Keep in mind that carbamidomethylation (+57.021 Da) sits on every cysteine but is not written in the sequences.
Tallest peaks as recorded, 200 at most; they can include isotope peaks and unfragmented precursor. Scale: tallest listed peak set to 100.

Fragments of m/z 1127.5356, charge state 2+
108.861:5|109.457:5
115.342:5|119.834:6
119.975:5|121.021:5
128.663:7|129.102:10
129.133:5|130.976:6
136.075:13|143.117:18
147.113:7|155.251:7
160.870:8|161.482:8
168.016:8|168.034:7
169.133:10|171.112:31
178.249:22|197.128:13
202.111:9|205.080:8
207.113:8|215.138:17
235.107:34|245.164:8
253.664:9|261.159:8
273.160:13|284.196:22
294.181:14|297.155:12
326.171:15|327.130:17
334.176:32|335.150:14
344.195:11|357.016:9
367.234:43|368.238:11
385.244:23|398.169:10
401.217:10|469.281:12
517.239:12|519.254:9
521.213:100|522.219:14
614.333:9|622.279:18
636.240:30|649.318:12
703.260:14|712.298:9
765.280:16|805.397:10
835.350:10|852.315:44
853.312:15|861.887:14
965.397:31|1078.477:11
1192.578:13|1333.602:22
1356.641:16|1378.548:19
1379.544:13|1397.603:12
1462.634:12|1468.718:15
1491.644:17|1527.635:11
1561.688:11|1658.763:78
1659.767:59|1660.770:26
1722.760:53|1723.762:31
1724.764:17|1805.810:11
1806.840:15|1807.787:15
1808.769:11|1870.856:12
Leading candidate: AVLTFPVETM(+15.99)ALLSEN(+0.98)GECR
Confidence: very high, 99%
Molecular formula: C96H156N24O34S2
Share of listed intensity explained: 53%
Precursor neutral mass: 2253.057 Da
Order not fixed by the main ion series: A1-V2, P6-E8, T9-A11, G17-E18, C19-R20
Assignments: 521.213 is y4, 1658.763 is y15-CH4SO, 1659.767 is y15-CH4SO M+1, 1722.760 is y15, 852.315 is y7, 367.234 is b4-H2O, 171.112 is b2, 1723.762 is y15 M+1, 965.397 is y8, 636.240 is y5, 1660.770 is y15-CH4SO M+2, 385.244 is b4, 1333.602 is y12-CH4SO, 284.196 is b3, 143.117 is a2, 1724.764 is y15 M+2, 765.280 is y6, 853.312 is y7 M+1, 326.171 is int(PVE), 522.219 is y4 M+1, 861.887 is y15++, 335.150 is y2, 1397.603 is y12, 344.195 is int(FPV), 1078.477 is y9, 368.238 is b4-H2O M+1

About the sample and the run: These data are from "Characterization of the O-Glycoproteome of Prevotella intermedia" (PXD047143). Material from Prevotella intermedia ATCC 25611 = DSM 20706 was analysed. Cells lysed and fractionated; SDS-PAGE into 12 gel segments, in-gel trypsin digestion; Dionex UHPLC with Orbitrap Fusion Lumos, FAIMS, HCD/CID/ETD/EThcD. Conditions of this sample: strain: ATCC 25611. Proteins were cut into peptides with trypsin. Spectra from Orbitrap Fusion Lumos.